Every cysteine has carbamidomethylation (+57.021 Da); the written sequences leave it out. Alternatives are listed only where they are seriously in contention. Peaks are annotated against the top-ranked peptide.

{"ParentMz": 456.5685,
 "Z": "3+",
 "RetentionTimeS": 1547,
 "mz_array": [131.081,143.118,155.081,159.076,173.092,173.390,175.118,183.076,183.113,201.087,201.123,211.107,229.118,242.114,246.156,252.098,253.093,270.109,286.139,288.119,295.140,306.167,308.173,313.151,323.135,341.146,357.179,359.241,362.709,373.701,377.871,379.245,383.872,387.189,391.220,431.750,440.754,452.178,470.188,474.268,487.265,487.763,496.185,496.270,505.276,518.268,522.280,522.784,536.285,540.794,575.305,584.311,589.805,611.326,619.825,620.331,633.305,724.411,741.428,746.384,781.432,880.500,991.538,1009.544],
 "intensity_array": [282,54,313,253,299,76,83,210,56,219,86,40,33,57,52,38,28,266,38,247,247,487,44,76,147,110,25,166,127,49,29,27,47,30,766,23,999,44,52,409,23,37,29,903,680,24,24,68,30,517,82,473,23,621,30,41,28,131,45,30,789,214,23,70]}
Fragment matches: y1 = 175.118 | y2 = 246.156 | y3 = 359.241 | y4 = 474.268 | y5 = 611.326 | y5²⁺ = 306.167 | y6 = 724.411 | y6²⁺ = 362.709 | y7 = 781.432 | y7²⁺ = 391.220 | y8 = 880.500 | y8²⁺ = 440.754 | y9 = 1009.544 | y9²⁺ = 505.276 | y10²⁺ = 540.794 | y11²⁺ = 584.311 | y12²⁺ = 619.825 | b2 = 201.087 | b3 = 288.119 | y8-H2O²⁺ = 431.750 | y9-H2O = 991.538 | y9-H2O²⁺ = 496.270 | y11-H2O²⁺ = 575.305 | b2-H2O = 183.076 | b3-H2O = 270.109 | b4-H2O = 341.146 | b5-H2O = 470.188 | a2 = 173.092 | internal AS-CO = 131.081 | internal AS = 159.076 | internal EV-CO = 201.123 | internal EV-H2O = 211.107 | internal EV = 229.118 | internal HD = 253.093 | internal EVG = 286.139 | internal GLH = 308.173 | internal AEVG = 357.179 | internal SAEV = 387.189 | y12²⁺ M+1 = 620.331
Potential peptides: {"EASAEVGLHDLAR": "confident"}
Precursor mass error: -0.3 ppm
Share of listed intensity explained: 86%
Backbone bonds with an ion: 12 of 12
Protein match: 4-hydroxy-3-methylbut-2-enyl diphosphate reductase (ispH, A0A0D8FRX4)
Residues: 321-333
Precursor neutral mass: 1366.684 Da

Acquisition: The sample material stems from Ferrimicrobium acidiphilum DSM 19497. Sample details: run type: fraction series; strain: DSM 19497; material: cells; fraction: basic reverse phase fraction 05. Proteolysis: trypsin. Setup: Orbitrap Fusion, HCD.